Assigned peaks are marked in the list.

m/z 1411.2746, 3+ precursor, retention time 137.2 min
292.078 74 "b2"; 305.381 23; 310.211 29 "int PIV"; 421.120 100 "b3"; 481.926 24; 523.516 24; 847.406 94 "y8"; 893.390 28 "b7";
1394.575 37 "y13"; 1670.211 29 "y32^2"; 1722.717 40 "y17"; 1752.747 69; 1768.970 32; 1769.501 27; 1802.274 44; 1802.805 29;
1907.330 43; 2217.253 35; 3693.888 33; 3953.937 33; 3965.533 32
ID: C(cam)MEPIVYGSVLDNSMFC(cam)AGHLQGGVDSC(cam)QGDSGGPLTC(cam)R
How sure: 0.60
Precursor neutral mass: 4230.802 Da

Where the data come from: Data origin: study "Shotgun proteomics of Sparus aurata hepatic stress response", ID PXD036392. The sample under study is from Sparus aurata. Experimental condition: material: liver; trial: net handling; time: 45 days. Enzyme: trypsin. MS used: Q Exactive.